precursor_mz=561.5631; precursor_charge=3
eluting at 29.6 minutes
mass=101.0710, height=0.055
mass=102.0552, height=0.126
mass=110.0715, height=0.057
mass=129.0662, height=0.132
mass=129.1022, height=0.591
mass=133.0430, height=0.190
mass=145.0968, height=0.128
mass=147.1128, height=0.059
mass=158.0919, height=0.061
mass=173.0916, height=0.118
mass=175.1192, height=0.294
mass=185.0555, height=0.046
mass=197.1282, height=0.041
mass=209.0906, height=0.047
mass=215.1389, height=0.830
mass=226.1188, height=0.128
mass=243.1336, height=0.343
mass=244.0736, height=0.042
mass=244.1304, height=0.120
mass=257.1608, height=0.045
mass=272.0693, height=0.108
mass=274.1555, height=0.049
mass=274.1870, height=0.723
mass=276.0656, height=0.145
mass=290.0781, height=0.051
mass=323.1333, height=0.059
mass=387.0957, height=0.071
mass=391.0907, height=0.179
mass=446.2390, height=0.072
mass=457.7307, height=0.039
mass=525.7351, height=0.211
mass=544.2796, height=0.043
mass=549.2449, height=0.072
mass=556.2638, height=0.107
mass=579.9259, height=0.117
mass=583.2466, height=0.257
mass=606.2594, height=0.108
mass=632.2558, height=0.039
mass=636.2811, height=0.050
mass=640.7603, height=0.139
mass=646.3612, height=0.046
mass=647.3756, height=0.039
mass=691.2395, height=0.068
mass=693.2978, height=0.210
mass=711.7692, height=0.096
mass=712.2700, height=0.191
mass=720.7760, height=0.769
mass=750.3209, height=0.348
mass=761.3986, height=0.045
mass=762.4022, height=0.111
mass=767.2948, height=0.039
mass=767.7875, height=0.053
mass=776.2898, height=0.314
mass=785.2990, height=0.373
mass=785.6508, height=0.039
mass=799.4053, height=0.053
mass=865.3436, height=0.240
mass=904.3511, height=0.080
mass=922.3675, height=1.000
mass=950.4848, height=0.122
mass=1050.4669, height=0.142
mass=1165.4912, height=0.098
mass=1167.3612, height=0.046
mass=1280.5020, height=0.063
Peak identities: 175.1192 = y1 | 274.1870 = y2 | 446.2390 = y3 | 606.2594 = y4 | 693.2978 = y5 | 750.3209 = y6 | 865.3436 = y7 | 922.3675 = y8 | 1050.4669 = y9 | 525.7351 = y9 2+ | 1165.4912 = y10 | 583.2466 = y10 2+ | 1280.5020 = y11 | 640.7603 = y11 2+ | 720.7760 = y12 2+ | 785.2990 = y13 2+ | 243.1336 = b2 | 158.0919 = y1-NH3 | 257.1608 = y2-NH3 | 904.3511 = y8-H2O | 632.2558 = y11-NH3 2+ | 711.7692 = y12-H2O 2+ | 712.2700 = y12-NH3 2+ | 776.2898 = y13-H2O 2+ | 215.1389 = a2 | 244.1304 = internal DK | 272.0693 = internal EC[+57.0215]-H2O | 276.0656 = internal C[+57.0215]D | 290.0781 = internal EC[+57.0215] | 391.0907 = internal C[+57.0215]DD | 102.0552 = Imm-E | 133.0430 = Imm-C(cam)
Candidate sequences: {"IEC[+57.0215]DDKGDGSC[+57.0215]D[+57.0215]VR": 0.80, "IEC[+57.0215]DDKGD[+57.0215]GSC[+57.0215]DVR": 0.10}
Measured neutral mass: 1681.667 Da

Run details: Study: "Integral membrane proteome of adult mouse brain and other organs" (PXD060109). organism=Mus musculus. Peptides were produced with trypsin as the protease.